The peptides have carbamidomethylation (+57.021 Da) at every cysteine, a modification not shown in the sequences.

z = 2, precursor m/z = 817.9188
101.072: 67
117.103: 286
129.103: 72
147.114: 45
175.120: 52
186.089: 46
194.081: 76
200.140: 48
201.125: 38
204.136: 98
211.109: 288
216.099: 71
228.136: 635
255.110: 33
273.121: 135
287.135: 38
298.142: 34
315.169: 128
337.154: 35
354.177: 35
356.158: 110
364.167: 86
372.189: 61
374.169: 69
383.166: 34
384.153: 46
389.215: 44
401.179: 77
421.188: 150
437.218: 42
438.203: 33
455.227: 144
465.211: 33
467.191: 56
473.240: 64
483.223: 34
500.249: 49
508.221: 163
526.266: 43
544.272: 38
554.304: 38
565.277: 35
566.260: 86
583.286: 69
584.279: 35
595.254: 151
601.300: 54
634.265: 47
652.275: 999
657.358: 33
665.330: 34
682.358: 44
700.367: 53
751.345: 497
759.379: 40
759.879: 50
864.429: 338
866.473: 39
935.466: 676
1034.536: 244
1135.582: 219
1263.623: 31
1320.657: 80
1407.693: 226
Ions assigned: {"147.114": "y1", "204.136": "y2", "364.167": "y3", "421.188": "y4", "508.221": "y5", "595.254": "y6", "652.275": "y7", "751.345": "y8", "864.429": "y9", "935.466": "y10", "1034.536": "y11", "1135.582": "y12", "1320.657": "y14", "1407.693": "y15", "228.136": "b2", "315.169": "b3", "372.189": "b4", "500.249": "b5", "601.300": "b6", "700.367": "b7", "129.103": "y1-H2O", "634.265": "y7-H2O", "759.379": "y16-H2O^2", "211.109": "b2-NH3", "298.142": "b3-NH3", "354.177": "b4-H2O", "483.223": "b5-NH3", "583.286": "b6-H2O", "682.358": "b7-H2O", "866.473": "b9-H2O", "200.140": "a2", "186.089": "int GQ", "201.125": "int TV", "216.099": "int QS", "255.110": "int QSG-H2O", "273.121": "int QSG", "287.135": "int GQT", "374.169": "int SGQT", "401.179": "int QSGQ", "101.072": "Q immonium", "759.879": "y16-H2O^2 13C"}
Call: VQSGQTVALVGSSGCGK, secure, 99%
PTMs: only the fixed ones
Formula: C66H115N21O25S
Calculated monoisotopic mass: 1633.8094 Da
Share of listed intensity explained: 82%
Bond coverage: 15 of 16
Protein: Phosphatidylcholine translocator ABCB4 (ABCB4, P21439)
Neutral mass: 1633.823 Da

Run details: Biological source: Homo sapiens. Experimental condition: method: Q Exactive, LC-MS/MS. Digested with trypsin. Acquired with HCD fragmentation.